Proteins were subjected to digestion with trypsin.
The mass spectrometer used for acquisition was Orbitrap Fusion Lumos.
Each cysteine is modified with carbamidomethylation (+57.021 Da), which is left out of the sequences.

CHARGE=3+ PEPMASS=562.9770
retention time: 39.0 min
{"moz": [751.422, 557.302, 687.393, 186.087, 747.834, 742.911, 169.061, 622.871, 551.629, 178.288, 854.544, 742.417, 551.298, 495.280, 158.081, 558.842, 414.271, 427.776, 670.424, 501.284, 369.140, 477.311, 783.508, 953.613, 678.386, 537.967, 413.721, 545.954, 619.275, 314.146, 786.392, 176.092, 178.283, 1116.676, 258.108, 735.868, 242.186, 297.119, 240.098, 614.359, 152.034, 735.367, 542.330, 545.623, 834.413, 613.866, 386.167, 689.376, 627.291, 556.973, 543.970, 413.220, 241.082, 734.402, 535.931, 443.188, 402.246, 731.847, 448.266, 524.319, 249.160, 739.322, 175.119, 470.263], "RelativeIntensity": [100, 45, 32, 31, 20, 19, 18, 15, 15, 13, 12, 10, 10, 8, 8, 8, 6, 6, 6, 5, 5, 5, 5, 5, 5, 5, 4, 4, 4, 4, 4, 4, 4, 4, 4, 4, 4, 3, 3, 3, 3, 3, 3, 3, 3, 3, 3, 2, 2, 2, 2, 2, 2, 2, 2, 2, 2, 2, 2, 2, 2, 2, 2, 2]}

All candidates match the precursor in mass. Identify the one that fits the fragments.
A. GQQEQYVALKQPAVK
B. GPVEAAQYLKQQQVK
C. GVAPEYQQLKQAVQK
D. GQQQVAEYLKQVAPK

A, namely GQQEQYVALKQPAVK. How many b and y ions match? 16 for A, 0 for B, 0 for C and 8 for D.

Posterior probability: 99%
Fragment annotation: 169.061 = b2-NH3+; 186.087 = b2+; 240.098 = internal QE-H2O; 242.186 = internal LK; 258.108 = internal QE; 297.119 = b3-NH3+; 314.146 = b3+; 386.167 = internal QQE; 414.271 = y4+; 427.776 = y8++; 443.188 = b4+; 477.311 = y9++; 501.284 = y13+++; 542.330 = y5+; 543.970 = y14+++; 556.973 = parent-H2O+++; 557.302 = parent-NH3+++; 558.842 = y10++; 614.359 = y11-NH3++; 622.871 = y11++; 670.424 = y6+; 678.386 = y12-H2O++; 687.393 = y12++; 742.417 = y13-H2O++; 742.911 = y13-NH3++; 751.422 = y13++; 783.508 = y7+; 854.544 = y8+; 953.613 = y9+; 1116.676 = y10+